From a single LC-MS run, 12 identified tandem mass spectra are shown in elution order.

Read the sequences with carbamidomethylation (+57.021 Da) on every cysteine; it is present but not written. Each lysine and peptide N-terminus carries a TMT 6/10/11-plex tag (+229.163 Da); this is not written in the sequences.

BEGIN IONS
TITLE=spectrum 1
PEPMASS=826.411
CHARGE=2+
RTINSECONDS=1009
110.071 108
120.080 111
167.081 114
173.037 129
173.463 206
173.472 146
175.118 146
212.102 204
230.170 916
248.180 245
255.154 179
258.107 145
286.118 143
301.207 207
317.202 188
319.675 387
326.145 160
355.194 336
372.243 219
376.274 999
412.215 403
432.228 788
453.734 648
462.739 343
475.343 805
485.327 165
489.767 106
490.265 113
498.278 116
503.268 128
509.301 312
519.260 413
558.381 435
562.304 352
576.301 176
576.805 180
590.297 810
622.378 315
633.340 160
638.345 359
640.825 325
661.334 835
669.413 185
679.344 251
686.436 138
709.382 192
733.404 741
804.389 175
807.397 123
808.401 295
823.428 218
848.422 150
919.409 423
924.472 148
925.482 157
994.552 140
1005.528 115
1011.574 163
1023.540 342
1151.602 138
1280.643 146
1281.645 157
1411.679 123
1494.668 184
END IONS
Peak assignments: 175.118 y1 +R, 733.404 y6, 848.422 y7 +D, 301.207 b1 +A, 804.389 b7, 919.409 b8 +D, 490.265 a3, 230.170 intact tag
Ranking:
* AGCSGAADTLACLR	90%

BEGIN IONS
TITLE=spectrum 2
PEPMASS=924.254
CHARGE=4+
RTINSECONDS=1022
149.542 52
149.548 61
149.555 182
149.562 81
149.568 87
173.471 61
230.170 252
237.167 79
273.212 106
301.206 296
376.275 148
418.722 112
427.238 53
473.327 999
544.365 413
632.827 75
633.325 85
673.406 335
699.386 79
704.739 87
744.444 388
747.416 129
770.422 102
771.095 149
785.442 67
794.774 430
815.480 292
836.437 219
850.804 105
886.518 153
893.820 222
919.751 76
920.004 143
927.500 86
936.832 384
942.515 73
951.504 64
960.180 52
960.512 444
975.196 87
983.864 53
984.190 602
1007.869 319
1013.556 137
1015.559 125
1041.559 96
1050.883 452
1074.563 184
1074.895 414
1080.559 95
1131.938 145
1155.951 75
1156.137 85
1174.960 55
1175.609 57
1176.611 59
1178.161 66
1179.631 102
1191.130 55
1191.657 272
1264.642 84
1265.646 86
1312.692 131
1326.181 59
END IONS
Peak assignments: 376.275 y1 +K, 473.327 y2 +P, 237.167 y2++, 544.365 y3 +A, 673.406 y4 +E, 744.444 y5 +A, 815.480 y6 +A, 886.518 y7 +A, 1015.559 y8 +E, 1312.692 y11 +PAE, 1131.938 y27+++, 301.206 b1 +A, 699.386 b5, 770.422 b6 +A, 747.416 b15+++, 1156.137 b16++ +A, 771.095 b16+++, 1191.657 b17++ +A, 794.774 b17+++, 850.804 b19+++ +PA, 893.820 b20+++ +E, 936.832 b21+++ +E, 960.512 b22+++ +A, 984.190 b23+++ +A, 1007.869 b24+++ +A, 1050.883 b25+++ +E, 1074.563 b26+++ +A, 273.212 a1, 919.751 prec-H2O++++, 920.004 prec-NH3++++, 230.170 intact tag, 1074.895 b26+++ isotope
Ranking:
* APATEAPAEEAKKEEAAPAEEAAAEAPK	99%

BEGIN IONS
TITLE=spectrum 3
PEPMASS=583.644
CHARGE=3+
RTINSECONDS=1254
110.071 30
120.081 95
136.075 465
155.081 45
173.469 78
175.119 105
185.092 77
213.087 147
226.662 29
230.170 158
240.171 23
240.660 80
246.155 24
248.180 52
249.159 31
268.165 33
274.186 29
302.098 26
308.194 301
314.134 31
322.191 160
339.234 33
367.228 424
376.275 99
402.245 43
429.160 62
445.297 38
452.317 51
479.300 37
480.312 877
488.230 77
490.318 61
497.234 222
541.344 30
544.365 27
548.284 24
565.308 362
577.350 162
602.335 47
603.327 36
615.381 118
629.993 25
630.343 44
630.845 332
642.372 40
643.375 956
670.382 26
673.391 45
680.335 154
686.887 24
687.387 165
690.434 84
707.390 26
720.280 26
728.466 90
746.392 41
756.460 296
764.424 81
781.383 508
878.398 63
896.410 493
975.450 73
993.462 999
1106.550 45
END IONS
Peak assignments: 175.119 y1 +R, 274.186 y2 +V, 402.245 y3 +Q, 565.308 y4 +Y, 680.335 y5 +D, 781.383 y6 +T, 896.410 y7 +D, 993.462 y8 +P, 497.234 y8++, 1106.550 y9 +L, 367.228 b1 +H, 480.312 b2 +L, 240.660 b2++, 643.375 b3 +Y, 322.191 b3++, 756.460 b4 +L, 548.284 y4-NH3, 878.398 y7-H2O, 975.450 y8-H2O, 488.230 y8-H2O++, 339.234 a1, 452.317 a2, 615.381 a3, 728.466 a4, 185.092 PD-CO internal, 213.087 PD internal, 314.134 PDT internal, 429.160 PDTD internal, 720.280 PDTDYQ internal, 110.071 imm(H), 136.075 imm(Y), 230.170 intact tag
Ranking:
* HLYLPDTDYQVR	99%

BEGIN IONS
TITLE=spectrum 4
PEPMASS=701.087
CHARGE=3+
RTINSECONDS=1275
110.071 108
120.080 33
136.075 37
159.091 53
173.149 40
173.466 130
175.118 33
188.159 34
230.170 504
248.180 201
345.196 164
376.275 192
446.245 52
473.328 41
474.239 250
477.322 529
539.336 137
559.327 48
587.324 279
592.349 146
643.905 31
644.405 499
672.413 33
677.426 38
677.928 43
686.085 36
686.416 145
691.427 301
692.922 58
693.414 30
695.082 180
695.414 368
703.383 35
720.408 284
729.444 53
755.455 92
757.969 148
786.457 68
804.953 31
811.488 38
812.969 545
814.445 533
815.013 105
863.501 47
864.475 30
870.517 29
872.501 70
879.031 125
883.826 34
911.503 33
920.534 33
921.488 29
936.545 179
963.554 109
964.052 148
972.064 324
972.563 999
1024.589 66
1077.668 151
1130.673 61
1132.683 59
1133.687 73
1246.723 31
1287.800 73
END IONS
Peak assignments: 376.275 y1 +K, 477.322 y2 +T, 592.349 y3 +D, 720.408 y4 +Q, 1077.668 y5 +K, 539.336 y5++, 1287.800 y7 +PI, 644.405 y7++, 757.969 y9++ +LN, 879.031 y11++ +EL, 345.196 b1 +D, 474.239 b2 +E, 587.324 b3 +L, 814.445 b5 +LN, 911.503 b6 +P, 1024.589 b7 +I, 691.427 b8++ +K, 755.455 b9++ +Q, 812.969 b10++ +D, 703.383 y4-NH3, 870.517 y11-NH3++, 446.245 a2, 559.327 a3, 786.457 a5, 695.082 prec-H2O+++, 695.414 prec-NH3+++, 811.488 PIKQD internal, 230.170 intact tag
Ranking:
* DELLNPIKQDTK	99%

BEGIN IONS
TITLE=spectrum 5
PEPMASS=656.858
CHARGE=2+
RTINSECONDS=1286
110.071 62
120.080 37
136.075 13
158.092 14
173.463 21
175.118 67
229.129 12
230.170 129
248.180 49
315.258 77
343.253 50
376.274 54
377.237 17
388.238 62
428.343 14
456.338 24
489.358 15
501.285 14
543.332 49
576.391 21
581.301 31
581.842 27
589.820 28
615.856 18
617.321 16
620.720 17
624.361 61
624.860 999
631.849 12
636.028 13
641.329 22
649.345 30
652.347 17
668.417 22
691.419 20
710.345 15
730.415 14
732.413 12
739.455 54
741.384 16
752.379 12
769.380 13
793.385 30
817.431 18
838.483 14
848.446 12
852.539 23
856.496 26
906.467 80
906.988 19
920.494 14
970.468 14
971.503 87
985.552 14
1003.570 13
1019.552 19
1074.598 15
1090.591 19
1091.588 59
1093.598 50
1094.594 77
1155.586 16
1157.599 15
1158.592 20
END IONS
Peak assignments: 175.118 y1 +R, 581.301 y5, 710.345 y6 +E, 970.468 y8 +LM(ox), 343.253 b1 +I, 456.338 b2 +L, 732.413 b4 +M(ox)E, 920.494 b6 +ST, 158.092 y1-NH3, 229.129 y2-NH3, 793.385 y7-CH4SO, 906.467 y8-CH4SO, 668.417 b4-CH4SO, 856.496 b6-CH4SO, 1003.570 b7-CH4SO, 1074.598 b8-CH4SO, 315.258 a1, 428.343 a2, 624.860 prec-CH4SO++, 120.080 imm(F), 230.170 intact tag
Ranking:
* ILM(ox)ESTFAR	90%

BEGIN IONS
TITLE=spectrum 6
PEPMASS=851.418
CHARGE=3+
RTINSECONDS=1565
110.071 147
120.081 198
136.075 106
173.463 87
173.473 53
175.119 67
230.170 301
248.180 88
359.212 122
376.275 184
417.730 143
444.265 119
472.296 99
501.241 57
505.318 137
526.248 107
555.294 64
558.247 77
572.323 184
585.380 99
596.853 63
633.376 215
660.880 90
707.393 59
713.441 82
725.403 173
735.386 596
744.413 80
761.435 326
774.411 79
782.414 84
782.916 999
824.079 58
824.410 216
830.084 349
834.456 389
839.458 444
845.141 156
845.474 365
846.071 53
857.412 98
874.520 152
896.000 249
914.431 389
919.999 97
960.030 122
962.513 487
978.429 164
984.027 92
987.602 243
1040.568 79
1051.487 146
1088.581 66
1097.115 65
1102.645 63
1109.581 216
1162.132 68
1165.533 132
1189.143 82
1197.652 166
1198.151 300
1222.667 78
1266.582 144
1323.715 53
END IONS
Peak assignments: 175.119 y1 +R, 978.429 y8, 558.247 y9++ +H, 444.265 b2 +VD, 572.323 b4 +GA, 735.386 b5 +Y, 834.456 b6 +V, 962.513 b7 +Q, 1109.581 b8 +F, 1222.667 b9 +L, 1323.715 b10 +T, 501.241 y4-CH4SO, 857.412 y7-CH4SO, 914.431 y8-CH4SO, 1051.487 y9-CH4SO, 526.248 y9-CH4SO++, 1165.533 y10-CH4SO, 1266.582 y11-CH4SO, 707.393 a5, 830.084 prec-CH4SO+++, 110.071 imm(H), 120.081 imm(F), 136.075 imm(Y), 230.170 intact tag
Ranking:
* VDGAYVQFLTNHGNLEENM(ox)R	99%

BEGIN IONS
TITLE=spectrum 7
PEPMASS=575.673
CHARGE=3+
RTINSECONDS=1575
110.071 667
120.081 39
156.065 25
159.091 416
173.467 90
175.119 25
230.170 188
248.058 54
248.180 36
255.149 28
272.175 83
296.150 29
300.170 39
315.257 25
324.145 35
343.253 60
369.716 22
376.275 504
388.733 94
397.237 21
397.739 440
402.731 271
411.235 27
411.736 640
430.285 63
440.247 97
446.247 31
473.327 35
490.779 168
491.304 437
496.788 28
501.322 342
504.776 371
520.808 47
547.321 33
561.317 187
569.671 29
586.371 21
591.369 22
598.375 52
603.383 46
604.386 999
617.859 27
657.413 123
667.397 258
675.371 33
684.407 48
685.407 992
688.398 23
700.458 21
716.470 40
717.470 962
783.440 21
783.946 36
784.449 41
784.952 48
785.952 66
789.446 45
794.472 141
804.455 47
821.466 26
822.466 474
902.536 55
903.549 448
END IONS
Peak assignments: 376.275 y1 +K, 491.304 y2 +D, 604.386 y3 +L, 717.470 y4 +L, 903.549 y5 +W, 520.808 y6++ +H, 343.253 b1 +L, 430.285 b2 +S, 501.322 b3 +A, 598.375 b4 +P, 685.407 b5 +S, 822.466 b6 +H, 411.736 b6++, 504.776 b7++ +W, 561.317 b8++ +L, 617.859 b9++ +L, 675.371 b10++ +D, 586.371 y3-H2O, 667.397 b5-H2O, 804.455 b6-H2O, 402.731 b6-H2O++, 315.257 a1, 473.327 a3, 657.413 a5, 794.472 a6, 569.671 prec-H2O+++, 272.175 WL-CO internal, 296.150 HW-CO internal, 300.170 WL internal, 324.145 HW internal, 110.071 imm(H), 159.091 imm(W), 230.170 intact tag
Ranking:
* LSAPSHWLLDK	99%

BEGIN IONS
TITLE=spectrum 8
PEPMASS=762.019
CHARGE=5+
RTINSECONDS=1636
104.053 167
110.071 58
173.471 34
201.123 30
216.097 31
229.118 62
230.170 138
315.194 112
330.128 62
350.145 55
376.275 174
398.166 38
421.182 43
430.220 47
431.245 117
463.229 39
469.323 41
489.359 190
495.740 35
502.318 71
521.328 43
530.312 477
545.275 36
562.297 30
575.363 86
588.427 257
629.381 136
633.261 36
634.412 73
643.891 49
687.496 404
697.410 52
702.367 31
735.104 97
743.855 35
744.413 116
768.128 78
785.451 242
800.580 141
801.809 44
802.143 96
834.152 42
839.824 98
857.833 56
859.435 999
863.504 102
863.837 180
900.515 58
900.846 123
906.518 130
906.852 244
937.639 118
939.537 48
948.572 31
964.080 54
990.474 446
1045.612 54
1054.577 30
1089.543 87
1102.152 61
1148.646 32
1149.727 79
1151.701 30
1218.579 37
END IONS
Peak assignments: 376.275 y1 +K, 489.359 y2 +I, 588.427 y3 +V, 687.496 y4 +V, 800.580 y5 +I, 937.639 y6 +H, 469.323 y6++, 1149.727 y8 +PD, 575.363 y8++, 643.891 y9++ +H, 785.451 y12++ +PGE, 964.080 y13++ +K, 1045.612 y14++ +Y, 697.410 y14+++, 1102.152 y15++ +L, 735.104 y15+++, 768.128 y16+++ +V, 801.809 y17+++ +T, 839.824 y18+++ +N, 863.504 y19+++ +A, 906.518 y20+++ +E, 939.537 y21+++ +V, 431.245 b2 +SN, 530.312 b3 +V, 629.381 b4 +V, 744.413 b5 +D, 859.435 b6 +D, 990.474 b7 +M, 1089.543 b8 +V, 1218.579 b9 +E, 502.318 a3, 201.123 TV internal, 216.097 NT internal, 229.118 VE internal, 330.128 VDD internal, 350.145 HPD internal, 421.182 PGEH internal, 463.229 PDHI internal, 521.328 YK internal, 562.297 PDHIV internal, 633.261 PGEHPD internal, 634.412 LYK internal, 104.053 imm(M), 110.071 imm(H), 230.170 intact tag, 802.143 y17+++ isotope, 863.837 y19+++ isotope, 906.852 y20+++ isotope
Ranking:
* SNVVDDMVEANTVLYKPGEHPDHIVVIK	99%

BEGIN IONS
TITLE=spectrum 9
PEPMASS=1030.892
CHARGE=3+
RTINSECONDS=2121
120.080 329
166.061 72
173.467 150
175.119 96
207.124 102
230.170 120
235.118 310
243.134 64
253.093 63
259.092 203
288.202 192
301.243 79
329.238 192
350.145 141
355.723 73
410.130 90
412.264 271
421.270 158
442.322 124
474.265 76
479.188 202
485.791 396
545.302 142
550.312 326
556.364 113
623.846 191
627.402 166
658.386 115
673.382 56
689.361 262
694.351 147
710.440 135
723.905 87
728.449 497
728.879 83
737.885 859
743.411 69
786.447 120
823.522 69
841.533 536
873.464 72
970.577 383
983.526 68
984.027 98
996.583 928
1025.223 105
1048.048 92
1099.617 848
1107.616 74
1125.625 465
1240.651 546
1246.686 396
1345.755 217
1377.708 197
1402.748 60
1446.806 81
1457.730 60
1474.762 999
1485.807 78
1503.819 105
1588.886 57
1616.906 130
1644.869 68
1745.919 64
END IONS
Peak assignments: 175.119 y1 +R, 288.202 y2 +L, 474.265 y4 +GE, 545.302 y5 +A, 658.386 y6 +I, 786.447 y7 +Q, 996.583 y9 +PI, 1125.625 y10 +E, 1240.651 y11 +D, 1377.708 y12 +H, 689.361 y12++, 1474.762 y13 +P, 737.885 y13++, 1644.869 y15 +GL, 1745.919 y16 +T, 873.464 y16++, 329.238 b1 +V, 442.322 b2 +I, 556.364 b3 +N, 627.402 b4 +A, 728.449 b5 +T, 841.533 b6 +I, 970.577 b7 +E, 1099.617 b8 +E, 1246.686 b9 +F, 1345.755 b10 +V, 1446.806 b11 +T, 1503.819 b12 +G, 1616.906 b13 +L, 983.526 b16++ +PHD, 1048.048 b17++ +E, 1107.616 y10-H2O, 1457.730 y13-NH3, 728.879 y13-H2O++, 710.440 b5-H2O, 823.522 b6-H2O, 1485.807 b12-H2O, 301.243 a1, 1025.223 prec-NH3+++, 207.124 PH-CO internal, 235.118 PH internal, 243.134 IE internal, 253.093 HD internal, 259.092 EE internal, 350.145 PHD internal, 479.188 PHDE internal, 120.080 imm(F), 230.170 intact tag, 984.027 b16++ isotope
Ranking:
* VINATIEEFVTGLPHDEPIQIAGELR	99%

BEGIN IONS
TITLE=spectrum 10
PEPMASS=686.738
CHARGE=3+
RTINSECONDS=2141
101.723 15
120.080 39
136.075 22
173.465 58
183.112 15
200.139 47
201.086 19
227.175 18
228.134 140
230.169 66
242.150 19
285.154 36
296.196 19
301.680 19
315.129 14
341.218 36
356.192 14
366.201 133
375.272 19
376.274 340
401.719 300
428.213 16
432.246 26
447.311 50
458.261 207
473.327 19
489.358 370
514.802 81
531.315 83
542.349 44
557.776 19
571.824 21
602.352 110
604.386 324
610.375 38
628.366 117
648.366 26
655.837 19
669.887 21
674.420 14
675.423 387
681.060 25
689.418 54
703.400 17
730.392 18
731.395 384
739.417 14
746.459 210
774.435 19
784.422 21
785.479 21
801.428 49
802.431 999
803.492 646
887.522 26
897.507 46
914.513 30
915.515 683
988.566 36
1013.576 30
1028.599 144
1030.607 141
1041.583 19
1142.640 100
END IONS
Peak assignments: 376.274 y1 +K, 489.358 y2 +I, 604.386 y3 +D, 675.423 y4 +A, 746.459 y5 +A, 1030.607 y8 +NLG, 432.246 b2 +MA, 531.315 b3 +V, 602.352 b4 +A, 731.395 b5 +E, 802.431 b6 +A, 915.515 b7 +L, 1028.599 b8 +L, 1142.640 b9 +N, 1013.576 y8-NH3, 784.422 b6-H2O, 897.507 b7-H2O, 703.400 a5, 774.435 a6, 887.522 a7, 681.060 prec-NH3+++, 200.139 LN-CO internal, 201.086 AE internal, 227.175 LL internal, 228.134 LN internal, 242.150 AVA internal, 285.154 NLG internal, 315.129 GAAD internal, 341.218 LLN internal, 356.192 NLGA internal, 230.169 intact tag
Ranking:
* MAVAEALLNLGAADIK	99%

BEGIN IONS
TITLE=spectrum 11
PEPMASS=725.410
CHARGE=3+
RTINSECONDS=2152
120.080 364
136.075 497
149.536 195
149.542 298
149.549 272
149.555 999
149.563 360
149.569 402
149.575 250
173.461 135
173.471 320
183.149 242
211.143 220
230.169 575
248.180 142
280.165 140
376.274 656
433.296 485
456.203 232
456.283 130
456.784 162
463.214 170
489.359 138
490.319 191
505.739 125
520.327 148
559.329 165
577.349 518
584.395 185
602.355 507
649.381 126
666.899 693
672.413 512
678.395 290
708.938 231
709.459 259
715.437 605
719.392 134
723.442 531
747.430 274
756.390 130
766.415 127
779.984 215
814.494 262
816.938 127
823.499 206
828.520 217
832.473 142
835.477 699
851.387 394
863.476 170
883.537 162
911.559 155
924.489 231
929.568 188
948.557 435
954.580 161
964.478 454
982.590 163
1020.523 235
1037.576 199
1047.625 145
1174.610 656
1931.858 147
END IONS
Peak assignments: 851.387 y7, 964.478 y8 +I, 1174.610 y10 +PI, 602.355 b3 +MLQ, 715.437 b4 +L, 828.520 b5 +L, 929.568 b6 +T, 456.283 b2-H2O, 911.559 b6-H2O, 982.590 b7-H2O, 230.169 intact tag
Ranking:
* MLQLLTAPIITEDMVTR	90%

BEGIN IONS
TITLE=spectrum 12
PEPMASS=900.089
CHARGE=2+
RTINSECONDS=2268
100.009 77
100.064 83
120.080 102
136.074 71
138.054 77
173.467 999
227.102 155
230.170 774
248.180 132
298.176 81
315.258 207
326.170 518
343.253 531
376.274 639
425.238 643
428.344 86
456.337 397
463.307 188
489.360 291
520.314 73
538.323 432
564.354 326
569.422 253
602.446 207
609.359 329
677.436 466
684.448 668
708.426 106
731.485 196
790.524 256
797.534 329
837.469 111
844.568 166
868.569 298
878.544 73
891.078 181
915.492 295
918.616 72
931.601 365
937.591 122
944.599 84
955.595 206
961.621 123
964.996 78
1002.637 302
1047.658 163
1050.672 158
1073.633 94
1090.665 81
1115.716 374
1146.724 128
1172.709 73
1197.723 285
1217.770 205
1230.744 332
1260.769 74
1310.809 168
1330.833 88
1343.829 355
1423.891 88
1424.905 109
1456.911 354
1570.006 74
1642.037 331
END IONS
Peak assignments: 376.274 y1 +K, 489.360 y2 +L, 602.446 y3 +L, 731.485 y4 +E, 844.568 y5 +L, 931.601 y6 +S, 1002.637 y7 +A, 1115.716 y8 +L, 1230.744 y9 +D, 1343.829 y10 +L, 1456.911 y11 +I, 343.253 b1 +I, 456.337 b2 +I, 569.422 b3 +L, 684.448 b4 +D, 797.534 b5 +L, 868.569 b6 +A, 955.595 b7 +S, 1197.723 b9 +LE, 1310.809 b10 +L, 1423.891 b11 +L, 937.591 b7-H2O, 1050.672 b8-H2O, 315.258 a1, 428.344 a2, 891.078 prec-H2O++, 230.170 intact tag, 1424.905 b11 isotope
Ranking:
* IILDLASLELLK	99%

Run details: Taxonomy: Thermochaetoides thermophila. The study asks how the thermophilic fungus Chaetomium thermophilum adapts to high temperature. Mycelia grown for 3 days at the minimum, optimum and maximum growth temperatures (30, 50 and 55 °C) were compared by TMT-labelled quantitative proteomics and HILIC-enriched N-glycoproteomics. Sample details: strain: CGMCC 3.17990; material: mycelium; medium: CCM medium; time: 3 days growth; temperature: 30, 50 and 55 °C mixed in one TMT set; fraction: 1. Protein cleavage by trypsin. Spectra were acquired by HCD fragmentation; the instrument was Q Exactive Plus.